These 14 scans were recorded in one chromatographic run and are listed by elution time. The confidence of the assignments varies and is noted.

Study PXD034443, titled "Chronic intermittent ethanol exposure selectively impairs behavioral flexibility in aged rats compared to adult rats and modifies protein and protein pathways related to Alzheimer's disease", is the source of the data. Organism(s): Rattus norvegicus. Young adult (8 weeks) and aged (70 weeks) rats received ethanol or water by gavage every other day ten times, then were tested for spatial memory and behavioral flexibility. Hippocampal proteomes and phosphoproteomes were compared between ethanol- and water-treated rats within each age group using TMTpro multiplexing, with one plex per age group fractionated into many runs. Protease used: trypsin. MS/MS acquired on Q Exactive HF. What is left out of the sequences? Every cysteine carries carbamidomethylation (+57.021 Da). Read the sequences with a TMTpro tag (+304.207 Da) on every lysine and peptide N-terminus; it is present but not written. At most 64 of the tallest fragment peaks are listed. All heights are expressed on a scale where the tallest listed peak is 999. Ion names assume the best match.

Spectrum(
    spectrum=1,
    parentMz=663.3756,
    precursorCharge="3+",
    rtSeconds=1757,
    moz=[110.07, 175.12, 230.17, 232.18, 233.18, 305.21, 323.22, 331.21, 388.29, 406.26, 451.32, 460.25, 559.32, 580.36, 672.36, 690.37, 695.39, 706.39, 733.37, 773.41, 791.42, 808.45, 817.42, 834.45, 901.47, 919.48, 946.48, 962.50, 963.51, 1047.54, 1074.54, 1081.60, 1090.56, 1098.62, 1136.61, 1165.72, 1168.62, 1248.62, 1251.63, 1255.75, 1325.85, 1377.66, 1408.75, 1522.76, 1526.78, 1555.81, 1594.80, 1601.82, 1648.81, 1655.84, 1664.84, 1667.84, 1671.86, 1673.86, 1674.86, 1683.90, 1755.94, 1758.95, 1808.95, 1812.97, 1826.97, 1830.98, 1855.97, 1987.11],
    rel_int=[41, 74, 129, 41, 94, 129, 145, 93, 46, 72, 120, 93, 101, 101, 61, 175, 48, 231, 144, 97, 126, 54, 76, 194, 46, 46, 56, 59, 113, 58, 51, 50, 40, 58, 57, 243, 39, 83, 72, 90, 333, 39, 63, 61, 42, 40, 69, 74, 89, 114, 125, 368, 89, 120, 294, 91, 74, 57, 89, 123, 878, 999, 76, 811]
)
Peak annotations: 305.21 cleaved tag; 451.32 y1; 580.36 y2; 695.39 y3; 733.37 b4; 1255.75 y5; 1408.75 b7
Proposed sequence: PSEDQKDEK
How sure: 70%

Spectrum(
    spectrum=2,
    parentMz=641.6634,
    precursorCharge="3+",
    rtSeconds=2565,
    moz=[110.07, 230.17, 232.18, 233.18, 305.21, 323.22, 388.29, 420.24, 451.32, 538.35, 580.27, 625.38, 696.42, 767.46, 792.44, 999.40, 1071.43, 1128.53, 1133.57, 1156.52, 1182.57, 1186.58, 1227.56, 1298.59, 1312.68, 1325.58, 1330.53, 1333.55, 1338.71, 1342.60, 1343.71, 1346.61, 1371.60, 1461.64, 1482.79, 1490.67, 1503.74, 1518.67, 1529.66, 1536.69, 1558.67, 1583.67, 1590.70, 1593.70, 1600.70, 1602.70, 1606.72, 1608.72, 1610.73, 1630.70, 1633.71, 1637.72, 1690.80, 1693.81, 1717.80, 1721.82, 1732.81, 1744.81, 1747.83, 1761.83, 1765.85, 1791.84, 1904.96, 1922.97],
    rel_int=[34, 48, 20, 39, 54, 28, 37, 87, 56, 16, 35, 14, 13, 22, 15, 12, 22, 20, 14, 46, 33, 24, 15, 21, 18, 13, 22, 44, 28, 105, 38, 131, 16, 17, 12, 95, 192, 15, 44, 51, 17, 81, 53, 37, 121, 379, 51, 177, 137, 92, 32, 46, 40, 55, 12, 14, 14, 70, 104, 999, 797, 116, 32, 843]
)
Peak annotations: 305.21 cleaved tag; 420.24 b1; 451.32 y1; 538.35 y2; 580.27 b2; 625.38 y3; 696.42 y4; 767.46 y5; 1128.53 a7; 1133.57 y8; 1156.52 b7; 1227.56 b8; 1298.59 b9; 1343.71 y10; 1503.74 y11; 1922.97 parent
Proposed sequence: DCPLNTEAASSK + a sodium ion in place of a proton (+21.982 Da) (site open)
How sure: 40%

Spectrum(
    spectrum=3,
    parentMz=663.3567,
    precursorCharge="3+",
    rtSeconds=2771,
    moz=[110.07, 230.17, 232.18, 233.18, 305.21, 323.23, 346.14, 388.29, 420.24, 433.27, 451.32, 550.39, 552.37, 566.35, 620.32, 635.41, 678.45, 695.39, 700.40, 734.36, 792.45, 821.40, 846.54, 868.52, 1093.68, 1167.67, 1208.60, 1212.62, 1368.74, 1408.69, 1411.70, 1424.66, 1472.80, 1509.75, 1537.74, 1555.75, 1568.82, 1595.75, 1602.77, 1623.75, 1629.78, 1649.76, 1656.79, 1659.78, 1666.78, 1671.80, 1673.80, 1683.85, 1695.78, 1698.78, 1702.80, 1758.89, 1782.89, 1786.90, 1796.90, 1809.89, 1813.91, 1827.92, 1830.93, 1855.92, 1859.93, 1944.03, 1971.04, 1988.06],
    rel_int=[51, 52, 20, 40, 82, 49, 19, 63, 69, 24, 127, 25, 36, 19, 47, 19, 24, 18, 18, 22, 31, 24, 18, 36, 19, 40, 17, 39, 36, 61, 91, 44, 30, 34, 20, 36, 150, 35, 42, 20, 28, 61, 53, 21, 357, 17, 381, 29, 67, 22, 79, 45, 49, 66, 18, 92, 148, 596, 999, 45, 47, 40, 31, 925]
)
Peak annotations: nothing assigned
Proposed sequence: not identified

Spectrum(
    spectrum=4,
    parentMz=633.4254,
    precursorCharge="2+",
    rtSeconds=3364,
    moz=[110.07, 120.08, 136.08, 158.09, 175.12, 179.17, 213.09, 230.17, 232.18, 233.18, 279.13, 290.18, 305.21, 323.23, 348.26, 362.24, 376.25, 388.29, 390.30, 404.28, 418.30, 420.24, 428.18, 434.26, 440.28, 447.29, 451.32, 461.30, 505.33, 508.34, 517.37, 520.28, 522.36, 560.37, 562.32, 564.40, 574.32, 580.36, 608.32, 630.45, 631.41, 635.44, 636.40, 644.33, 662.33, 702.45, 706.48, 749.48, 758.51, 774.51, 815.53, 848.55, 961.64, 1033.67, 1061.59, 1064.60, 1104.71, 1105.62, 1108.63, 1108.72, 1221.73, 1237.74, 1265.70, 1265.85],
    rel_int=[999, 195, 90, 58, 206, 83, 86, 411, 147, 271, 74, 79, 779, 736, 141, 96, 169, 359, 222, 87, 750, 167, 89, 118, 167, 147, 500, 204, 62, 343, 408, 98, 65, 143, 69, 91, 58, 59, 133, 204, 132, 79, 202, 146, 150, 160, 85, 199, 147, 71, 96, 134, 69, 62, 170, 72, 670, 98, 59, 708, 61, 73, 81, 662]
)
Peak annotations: 305.21 cleaved tag; 348.26 a1; 376.25 b1; 447.29 b2; 451.32 y1; 560.37 b3; 564.40 y2; 631.41 b4; 635.44 y3; 702.45 b5; 706.48 y4; 815.53 b6; 1265.85 parent
Proposed sequence: AAIAAIK
How sure: 55%
Other candidates: LAAAALK (25%)
More than one sequence is compatible with the scan.

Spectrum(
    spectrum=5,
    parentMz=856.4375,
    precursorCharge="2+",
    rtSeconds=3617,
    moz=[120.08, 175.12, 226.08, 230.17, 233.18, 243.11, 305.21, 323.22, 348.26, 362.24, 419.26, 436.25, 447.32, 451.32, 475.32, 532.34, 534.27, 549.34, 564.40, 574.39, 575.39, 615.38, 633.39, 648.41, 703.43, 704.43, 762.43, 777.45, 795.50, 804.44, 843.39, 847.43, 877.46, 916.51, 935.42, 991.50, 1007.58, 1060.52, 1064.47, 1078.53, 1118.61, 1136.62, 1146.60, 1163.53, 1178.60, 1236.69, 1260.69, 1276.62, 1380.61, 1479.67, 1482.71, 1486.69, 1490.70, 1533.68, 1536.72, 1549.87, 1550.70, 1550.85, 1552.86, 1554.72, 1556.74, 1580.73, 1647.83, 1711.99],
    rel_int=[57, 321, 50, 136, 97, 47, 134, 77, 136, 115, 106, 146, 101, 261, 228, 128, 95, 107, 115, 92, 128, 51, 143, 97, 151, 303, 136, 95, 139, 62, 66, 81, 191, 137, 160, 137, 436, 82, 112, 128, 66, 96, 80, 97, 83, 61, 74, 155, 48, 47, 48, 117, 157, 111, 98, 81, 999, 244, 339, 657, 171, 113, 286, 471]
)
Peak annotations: 175.12 y1; 305.21 cleaved tag; 436.25 b1; 534.27 y4; 549.34 b2; 648.41 b3; 777.45 b4; 847.43 parent-H2O++; 935.42 y8; 1064.47 y9; 1163.53 y10; 1178.60 b8; 1276.62 y11
Proposed sequence: MLVESQGEMIDR
How sure: 99%

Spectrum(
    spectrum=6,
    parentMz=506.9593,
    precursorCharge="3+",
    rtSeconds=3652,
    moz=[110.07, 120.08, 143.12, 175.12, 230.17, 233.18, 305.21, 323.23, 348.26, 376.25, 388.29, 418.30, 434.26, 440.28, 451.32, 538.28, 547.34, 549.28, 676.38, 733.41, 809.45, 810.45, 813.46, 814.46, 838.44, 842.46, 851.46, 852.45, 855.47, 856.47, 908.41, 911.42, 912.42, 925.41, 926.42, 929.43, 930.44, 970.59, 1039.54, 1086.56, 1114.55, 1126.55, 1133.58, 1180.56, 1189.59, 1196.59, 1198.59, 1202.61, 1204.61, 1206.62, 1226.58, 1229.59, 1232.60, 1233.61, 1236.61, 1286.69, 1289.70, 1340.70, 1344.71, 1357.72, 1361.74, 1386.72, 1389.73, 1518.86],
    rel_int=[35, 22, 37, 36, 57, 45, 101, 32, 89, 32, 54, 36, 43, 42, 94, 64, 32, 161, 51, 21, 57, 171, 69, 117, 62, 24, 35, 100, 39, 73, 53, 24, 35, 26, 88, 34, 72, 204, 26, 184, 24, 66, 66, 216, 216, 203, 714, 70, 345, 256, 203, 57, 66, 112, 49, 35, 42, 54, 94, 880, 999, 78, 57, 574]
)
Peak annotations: nothing assigned
Proposed sequence: unassigned

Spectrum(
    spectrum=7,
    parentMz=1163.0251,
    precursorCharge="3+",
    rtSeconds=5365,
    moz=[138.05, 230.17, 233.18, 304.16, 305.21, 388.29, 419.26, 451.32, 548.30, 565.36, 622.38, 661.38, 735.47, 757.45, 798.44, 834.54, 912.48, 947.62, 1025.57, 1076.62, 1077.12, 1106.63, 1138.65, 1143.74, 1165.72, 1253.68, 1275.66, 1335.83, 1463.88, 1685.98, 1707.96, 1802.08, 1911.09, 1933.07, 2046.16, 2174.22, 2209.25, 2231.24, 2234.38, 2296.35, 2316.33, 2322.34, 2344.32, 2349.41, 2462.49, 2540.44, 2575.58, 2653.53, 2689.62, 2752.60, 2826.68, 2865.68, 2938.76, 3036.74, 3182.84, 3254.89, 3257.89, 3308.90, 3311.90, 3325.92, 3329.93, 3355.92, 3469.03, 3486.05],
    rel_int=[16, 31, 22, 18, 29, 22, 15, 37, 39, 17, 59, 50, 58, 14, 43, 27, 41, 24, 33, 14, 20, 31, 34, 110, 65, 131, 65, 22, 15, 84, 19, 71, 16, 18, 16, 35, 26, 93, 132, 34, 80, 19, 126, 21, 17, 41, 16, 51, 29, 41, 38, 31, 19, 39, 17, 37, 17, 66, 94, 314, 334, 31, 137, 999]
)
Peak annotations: nothing assigned
Proposed sequence: no peptide assigned

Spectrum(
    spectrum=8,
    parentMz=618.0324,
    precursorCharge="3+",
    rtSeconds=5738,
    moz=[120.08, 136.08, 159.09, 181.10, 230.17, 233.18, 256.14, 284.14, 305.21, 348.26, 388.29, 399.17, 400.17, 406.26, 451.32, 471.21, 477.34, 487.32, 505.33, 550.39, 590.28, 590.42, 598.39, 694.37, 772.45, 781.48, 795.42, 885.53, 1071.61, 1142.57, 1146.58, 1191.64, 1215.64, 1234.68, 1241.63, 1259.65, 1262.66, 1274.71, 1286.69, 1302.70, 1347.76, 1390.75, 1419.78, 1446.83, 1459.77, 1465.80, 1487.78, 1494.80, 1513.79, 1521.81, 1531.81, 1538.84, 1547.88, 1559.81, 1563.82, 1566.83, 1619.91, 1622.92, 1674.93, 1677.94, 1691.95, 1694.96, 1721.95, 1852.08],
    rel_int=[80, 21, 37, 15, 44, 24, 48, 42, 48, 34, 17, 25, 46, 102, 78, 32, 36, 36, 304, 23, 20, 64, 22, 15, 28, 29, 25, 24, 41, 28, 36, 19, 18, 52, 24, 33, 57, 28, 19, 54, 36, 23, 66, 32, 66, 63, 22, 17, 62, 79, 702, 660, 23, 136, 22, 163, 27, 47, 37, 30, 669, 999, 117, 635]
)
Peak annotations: 136.08 Imm-Y; 159.09 Imm-W; 305.21 cleaved tag; 406.26 b1; 451.32 y1; 477.34 a2; 487.32 b2-H2O; 505.33 b2; 550.39 y2; 590.42 a3; 772.45 y4; 781.48 b4; 885.53 y5; 1071.61 y6; 1234.68 y7; 1274.71 a8; 1302.70 b8; 1347.76 y8; 1446.83 y9; 1852.08 parent
Proposed sequence: TVIYWLAEVK with a sodium ion in place of a proton (+21.982 Da); the site is not settled
How sure: 90%

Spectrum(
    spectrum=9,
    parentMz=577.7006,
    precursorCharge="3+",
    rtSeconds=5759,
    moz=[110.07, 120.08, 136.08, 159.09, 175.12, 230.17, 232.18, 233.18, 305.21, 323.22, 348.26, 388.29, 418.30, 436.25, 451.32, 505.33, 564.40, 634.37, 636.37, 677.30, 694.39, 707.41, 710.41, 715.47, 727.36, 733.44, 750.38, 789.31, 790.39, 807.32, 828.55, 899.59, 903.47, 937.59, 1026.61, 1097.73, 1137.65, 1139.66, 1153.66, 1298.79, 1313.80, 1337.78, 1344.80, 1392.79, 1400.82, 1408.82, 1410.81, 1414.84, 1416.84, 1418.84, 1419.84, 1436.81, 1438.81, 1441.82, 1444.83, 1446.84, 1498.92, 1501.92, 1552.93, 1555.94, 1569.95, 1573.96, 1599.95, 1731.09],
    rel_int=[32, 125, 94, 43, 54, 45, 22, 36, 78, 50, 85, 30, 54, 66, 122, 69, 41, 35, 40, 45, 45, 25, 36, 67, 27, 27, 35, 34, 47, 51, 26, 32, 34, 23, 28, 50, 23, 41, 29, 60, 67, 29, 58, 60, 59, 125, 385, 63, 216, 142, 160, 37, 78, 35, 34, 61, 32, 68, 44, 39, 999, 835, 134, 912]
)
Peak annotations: nothing assigned
Proposed sequence: no peptide assigned

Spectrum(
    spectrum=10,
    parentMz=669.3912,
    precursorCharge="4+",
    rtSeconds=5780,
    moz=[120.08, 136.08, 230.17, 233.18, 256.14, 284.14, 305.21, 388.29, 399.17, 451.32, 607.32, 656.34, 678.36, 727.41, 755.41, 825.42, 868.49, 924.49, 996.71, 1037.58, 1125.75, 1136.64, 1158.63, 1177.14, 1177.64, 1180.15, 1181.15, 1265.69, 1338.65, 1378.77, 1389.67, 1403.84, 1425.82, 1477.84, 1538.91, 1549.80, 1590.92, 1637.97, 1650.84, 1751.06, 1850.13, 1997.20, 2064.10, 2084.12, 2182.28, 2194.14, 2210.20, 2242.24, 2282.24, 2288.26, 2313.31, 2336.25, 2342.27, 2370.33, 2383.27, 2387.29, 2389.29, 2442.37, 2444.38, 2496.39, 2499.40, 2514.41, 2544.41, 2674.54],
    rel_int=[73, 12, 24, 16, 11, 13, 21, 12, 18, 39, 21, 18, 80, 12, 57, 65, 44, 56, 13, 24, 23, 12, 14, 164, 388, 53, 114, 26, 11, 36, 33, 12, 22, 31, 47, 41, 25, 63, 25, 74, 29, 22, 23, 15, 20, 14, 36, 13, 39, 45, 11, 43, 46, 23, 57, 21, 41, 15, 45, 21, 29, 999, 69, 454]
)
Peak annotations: 120.08 Imm-F; 136.08 Imm-Y; 305.21 cleaved tag; 451.32 y1; 607.32 b4; 678.36 b5; 825.42 b6; 924.49 b7; 996.71 y3; 1037.58 b8; 1125.75 y4; 1136.64 b9; 1425.82 y6; 1538.91 y7; 1549.80 b12; 1637.97 y8; 1751.06 y9; 1850.13 y10; 1997.20 y11; 2182.28 y14; 2313.31 y15; 2674.54 parent
Proposed sequence: GMGGAFVLVLYDEIKK plus a sodium ion in place of a proton (+21.982 Da), site not determined
How sure: 90%

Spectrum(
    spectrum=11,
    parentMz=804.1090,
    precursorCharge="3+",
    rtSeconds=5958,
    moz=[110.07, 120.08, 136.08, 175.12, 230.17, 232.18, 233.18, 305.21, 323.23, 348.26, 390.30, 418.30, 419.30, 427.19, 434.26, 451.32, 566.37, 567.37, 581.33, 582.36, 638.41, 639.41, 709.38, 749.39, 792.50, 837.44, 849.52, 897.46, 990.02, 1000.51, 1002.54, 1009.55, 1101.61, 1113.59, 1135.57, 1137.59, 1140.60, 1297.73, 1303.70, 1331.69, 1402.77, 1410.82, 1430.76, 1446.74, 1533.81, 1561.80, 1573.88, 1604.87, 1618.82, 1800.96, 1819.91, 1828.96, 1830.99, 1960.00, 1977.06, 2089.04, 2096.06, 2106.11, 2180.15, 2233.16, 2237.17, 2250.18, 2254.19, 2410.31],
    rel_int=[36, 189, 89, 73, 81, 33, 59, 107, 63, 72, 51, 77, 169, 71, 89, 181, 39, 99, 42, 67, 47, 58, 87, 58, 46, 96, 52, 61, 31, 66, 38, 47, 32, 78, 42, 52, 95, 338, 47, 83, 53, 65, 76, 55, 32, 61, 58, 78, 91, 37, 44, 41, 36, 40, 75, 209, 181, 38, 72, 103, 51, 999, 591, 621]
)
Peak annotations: nothing assigned
Proposed sequence: none found

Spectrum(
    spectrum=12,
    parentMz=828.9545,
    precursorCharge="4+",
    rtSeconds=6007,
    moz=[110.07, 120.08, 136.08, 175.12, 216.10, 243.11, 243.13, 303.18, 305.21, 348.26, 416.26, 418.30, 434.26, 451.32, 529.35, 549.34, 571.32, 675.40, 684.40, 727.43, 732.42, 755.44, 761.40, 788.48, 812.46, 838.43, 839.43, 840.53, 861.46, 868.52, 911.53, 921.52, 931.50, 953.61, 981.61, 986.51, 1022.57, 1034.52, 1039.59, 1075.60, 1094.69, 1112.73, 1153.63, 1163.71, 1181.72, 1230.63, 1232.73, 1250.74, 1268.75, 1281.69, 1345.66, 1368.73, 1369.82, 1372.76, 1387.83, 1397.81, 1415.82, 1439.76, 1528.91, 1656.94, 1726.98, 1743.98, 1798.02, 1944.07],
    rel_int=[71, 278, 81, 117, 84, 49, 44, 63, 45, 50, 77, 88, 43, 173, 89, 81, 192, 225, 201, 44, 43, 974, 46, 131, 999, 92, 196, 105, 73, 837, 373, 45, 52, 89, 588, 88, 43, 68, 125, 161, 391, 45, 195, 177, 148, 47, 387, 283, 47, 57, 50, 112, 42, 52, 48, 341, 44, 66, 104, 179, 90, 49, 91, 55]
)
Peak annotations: 110.07 Imm-H; 120.08 Imm-F; 175.12 y1; 216.10 int(SQ); 243.11 int(QN); 243.13 int(LE); 303.18 y2; 305.21 cleaved tag; 416.26 y3; 434.26 b1; 529.35 y4; 571.32 b2; 684.40 b3; 755.44 b4; 812.46 y7; 840.53 a5; 868.52 b5; 911.53 y8; 953.61 a6; 981.61 b6; 1022.57 y9-NH3; 1039.59 y9; 1094.69 b7; 1153.63 y10; 1163.71 b8-H2O; 1181.72 b8; 1250.74 b9-H2O; 1268.75 b9; 1281.69 y11; 1368.73 y12; 1387.83 a10; 1397.81 b10-H2O; 1415.82 b10; 1439.76 y13; 1528.91 b11; 1726.98 b13-H2O; 1944.07 b15
Proposed sequence: EHLALLLSSFLESQASQNQVGPELLQR picked at isotope +1
How sure: 99%

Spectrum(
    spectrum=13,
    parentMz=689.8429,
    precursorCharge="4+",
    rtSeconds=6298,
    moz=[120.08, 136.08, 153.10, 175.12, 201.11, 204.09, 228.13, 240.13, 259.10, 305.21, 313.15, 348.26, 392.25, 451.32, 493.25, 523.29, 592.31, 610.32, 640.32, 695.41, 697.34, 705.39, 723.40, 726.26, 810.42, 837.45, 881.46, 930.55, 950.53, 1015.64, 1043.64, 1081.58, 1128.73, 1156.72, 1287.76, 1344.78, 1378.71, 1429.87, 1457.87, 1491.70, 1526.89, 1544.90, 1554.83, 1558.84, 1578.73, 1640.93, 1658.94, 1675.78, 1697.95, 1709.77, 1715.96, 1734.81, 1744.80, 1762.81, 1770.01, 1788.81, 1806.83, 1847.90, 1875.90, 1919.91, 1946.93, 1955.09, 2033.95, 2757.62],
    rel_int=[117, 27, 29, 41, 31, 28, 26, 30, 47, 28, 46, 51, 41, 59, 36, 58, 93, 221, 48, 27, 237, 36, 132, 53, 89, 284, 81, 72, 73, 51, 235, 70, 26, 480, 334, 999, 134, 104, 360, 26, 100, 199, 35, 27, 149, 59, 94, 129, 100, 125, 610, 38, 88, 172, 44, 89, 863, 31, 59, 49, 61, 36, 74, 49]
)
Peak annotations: 120.08 Imm-F; 175.12 y1; 228.13 int(IN); 305.21 cleaved tag; 392.25 b1; 493.25 y4; 523.29 b2; 592.31 b3-H2O; 610.32 b3; 640.32 y5; 695.41 a4; 697.34 y6; 705.39 b4-H2O; 723.40 b4; 726.26 int(PMSCLD[+21.9819]); 810.42 y7; 837.45 b5; 881.46 y8; 950.53 b6; 1081.58 y10; 1491.70 y13; 1578.73 y14; 1675.78 b12; 1709.77 y15; 1734.81 a13; 1744.80 b13-H2O; 1762.81 b13; 1788.81 y16-H2O; 1806.83 y16; 1847.90 a14; 1875.90 b14; 1919.91 y17; 1946.93 b15; 2033.95 y18
Proposed sequence: SMSINLPMSCLDSIALGFNFGR plus a sodium ion in place of a proton (+21.982 Da), site not determined
How sure: 90%

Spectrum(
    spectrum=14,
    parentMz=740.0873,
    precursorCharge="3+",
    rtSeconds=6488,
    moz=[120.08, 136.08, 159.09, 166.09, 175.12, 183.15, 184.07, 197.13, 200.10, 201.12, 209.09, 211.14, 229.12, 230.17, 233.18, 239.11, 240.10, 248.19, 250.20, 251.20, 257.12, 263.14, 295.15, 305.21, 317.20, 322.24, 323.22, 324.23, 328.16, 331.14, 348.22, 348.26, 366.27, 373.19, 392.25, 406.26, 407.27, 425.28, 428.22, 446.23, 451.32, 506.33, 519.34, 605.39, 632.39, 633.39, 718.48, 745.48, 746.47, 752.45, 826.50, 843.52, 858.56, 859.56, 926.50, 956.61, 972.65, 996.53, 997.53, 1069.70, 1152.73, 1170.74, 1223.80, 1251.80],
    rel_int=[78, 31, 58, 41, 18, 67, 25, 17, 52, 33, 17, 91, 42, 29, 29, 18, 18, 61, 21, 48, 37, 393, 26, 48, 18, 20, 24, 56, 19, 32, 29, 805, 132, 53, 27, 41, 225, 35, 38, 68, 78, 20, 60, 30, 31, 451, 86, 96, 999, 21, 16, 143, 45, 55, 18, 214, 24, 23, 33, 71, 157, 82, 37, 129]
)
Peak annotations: 120.08 Imm-F; 166.09 y1; 183.15 int(IP-CO); 200.10 int(AQ); 201.12 int(TV); 211.14 int(IP); 229.12 int(VE); 257.12 int(QQ); 263.14 y2; 305.21 cleaved tag; 324.23 int(IPL); 328.16 int(AQQ); 331.14 int(MAQ); 373.19 y3-H2O; 406.26 b1; 425.28 int(PLLT); 519.34 b2; 605.39 a3; 633.39 b3; 718.48 a4; 746.47 b4; 826.50 b5-NH3; 843.52 b5; 956.61 b6; 1069.70 b7; 1152.73 b8-H2O; 1170.74 b8; 1251.80 b9-H2O
Proposed sequence: TINIPLLTVVEMAQQPF
How sure: 99%